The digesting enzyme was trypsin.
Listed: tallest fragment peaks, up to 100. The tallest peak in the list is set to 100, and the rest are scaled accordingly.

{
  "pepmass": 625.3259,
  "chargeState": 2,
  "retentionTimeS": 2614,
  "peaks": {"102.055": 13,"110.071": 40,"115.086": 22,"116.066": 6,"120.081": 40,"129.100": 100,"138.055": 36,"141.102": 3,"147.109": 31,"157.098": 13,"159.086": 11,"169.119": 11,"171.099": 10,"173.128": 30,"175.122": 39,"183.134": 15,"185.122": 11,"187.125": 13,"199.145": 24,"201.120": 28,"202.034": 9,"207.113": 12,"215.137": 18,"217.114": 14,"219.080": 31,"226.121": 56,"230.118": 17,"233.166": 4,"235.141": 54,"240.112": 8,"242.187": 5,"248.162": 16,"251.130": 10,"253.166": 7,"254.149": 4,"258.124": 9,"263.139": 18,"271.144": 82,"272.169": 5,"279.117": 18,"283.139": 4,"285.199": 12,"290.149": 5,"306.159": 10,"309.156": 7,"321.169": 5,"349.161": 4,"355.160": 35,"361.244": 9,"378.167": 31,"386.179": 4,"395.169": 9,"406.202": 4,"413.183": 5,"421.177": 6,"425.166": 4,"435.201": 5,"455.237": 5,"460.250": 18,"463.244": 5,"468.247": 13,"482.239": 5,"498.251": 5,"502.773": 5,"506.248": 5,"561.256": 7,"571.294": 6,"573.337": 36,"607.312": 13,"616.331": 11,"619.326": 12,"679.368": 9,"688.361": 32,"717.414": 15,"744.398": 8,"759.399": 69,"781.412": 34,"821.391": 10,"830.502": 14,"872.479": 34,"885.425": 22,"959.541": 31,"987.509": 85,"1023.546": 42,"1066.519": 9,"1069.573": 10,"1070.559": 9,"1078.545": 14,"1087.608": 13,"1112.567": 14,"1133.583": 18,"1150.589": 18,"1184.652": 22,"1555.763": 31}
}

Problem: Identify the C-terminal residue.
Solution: The residue is arginine (R).

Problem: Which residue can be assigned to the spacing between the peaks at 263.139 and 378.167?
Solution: The spacing comes out at 115.028. That corresponds to aspartate (D), residue mass 115.027.

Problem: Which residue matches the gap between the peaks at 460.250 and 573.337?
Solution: The step is 113.087; leucine or isoleucine (L/I) has residue mass 113.084 and matches it.

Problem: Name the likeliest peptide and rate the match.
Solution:
1. VYDIADIGIDR	secure

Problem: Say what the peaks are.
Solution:
ion	m/z
y1	175.122
y2	290.149
y4	460.250
y5	573.337
y6	688.361
y7	759.399
y8	872.479
y9	987.509
y10	1150.589
b2	263.139
b3	378.167
a2	235.141